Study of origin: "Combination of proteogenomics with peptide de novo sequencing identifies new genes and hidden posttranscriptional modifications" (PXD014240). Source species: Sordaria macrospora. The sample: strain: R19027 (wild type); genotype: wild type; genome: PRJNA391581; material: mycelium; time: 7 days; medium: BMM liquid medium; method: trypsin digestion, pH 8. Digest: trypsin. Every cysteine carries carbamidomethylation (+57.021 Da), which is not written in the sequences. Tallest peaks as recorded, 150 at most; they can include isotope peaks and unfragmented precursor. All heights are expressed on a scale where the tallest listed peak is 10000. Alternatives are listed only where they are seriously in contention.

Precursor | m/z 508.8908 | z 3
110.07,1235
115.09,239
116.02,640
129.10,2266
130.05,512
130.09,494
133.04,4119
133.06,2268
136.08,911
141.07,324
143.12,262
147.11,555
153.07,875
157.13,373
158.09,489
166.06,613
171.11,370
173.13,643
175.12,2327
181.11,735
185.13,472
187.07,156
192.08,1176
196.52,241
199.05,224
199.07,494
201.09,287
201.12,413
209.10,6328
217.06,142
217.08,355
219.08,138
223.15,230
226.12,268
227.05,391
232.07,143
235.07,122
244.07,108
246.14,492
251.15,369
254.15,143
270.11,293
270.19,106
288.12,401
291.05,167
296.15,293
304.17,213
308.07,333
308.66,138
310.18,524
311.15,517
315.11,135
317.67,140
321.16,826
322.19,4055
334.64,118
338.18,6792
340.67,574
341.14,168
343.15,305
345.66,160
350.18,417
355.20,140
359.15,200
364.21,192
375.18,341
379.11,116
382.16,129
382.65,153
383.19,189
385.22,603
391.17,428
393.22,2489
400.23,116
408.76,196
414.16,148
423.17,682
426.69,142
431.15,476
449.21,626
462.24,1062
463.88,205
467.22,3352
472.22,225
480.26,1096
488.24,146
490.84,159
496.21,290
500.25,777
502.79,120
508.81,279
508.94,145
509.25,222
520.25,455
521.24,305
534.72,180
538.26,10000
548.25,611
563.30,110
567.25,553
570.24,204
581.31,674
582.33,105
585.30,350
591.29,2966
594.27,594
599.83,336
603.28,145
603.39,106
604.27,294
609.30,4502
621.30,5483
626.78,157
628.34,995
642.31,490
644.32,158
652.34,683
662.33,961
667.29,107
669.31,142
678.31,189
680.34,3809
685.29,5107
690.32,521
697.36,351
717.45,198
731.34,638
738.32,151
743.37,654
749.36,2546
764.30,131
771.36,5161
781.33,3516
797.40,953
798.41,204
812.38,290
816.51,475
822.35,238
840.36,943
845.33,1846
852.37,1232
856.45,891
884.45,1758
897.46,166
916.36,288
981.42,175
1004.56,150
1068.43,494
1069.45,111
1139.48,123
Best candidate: AHIASEACM(+15.99)AEYR
Probability correct: 99%
Monoisotopic mass: 1523.6497 Da
Matched intensity: 66%
Cleavages seen: 11 of 12
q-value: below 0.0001
Source protein: Biotin carboxylase (SMACR_09567, A0A8S8ZG96)
Location: 581-593
Neutral mass: 1523.651 Da
Residues the ladder does not order: A1-H2
Ions assigned: [(110.07, "imm H"), (133.04, "imm C(cam)"), (136.08, "imm Y"), (157.13, "int(IA-CO)"), (158.09, "y1-NH3"), (175.12, "y1"), (181.11, "a2"), (185.13, "int(IA)"), (199.07, "int(SE-H2O)"), (201.09, "int(EA)"), (209.10, "b2"), (217.08, "int(SE)"), (219.08, "int(M(+15.99)A)"), (223.15, "int(HI-CO)"), (232.07, "int(AC)"), (251.15, "int(HI)"), (270.11, "int(ASE-H2O)"), (288.12, "int(ASE)"), (296.15, "b6-H2O^2"), (304.17, "b3-H2O"), (308.07, "int(CM(+15.99))"), (311.15, "y5-CH4SO^2"), (321.16, "y2-NH3"), (322.19, "b3"), (334.64, "y5-NH3^2"), (338.18, "y2"), (340.67, "b7^2"), (343.15, "y5^2"), (359.15, "int(ASEA)"), (379.11, "int(ACM(+15.99))"), (391.17, "y6-CH4SO^2"), (393.22, "b4"), (414.16, "y6-H2O^2"), (423.17, "y6^2"), (449.21, "y3-H2O"), (462.24, "b5-H2O"), (467.22, "y3"), (480.26, "b5"), (520.25, "y4-H2O"), (521.24, "y4-NH3"), (538.26, "y4"), (591.29, "b6-H2O"), (609.30, "b6"), (621.30, "y5-CH4SO"), (652.34, "a7"), (662.33, "b7-H2O"), (680.34, "b7"), (685.29, "y5"), (781.33, "y6-CH4SO"), (840.36, "b8"), (845.33, "y6"), (852.37, "y7-CH4SO"), (916.36, "y7"), (1139.48, "y10-CH4SO")]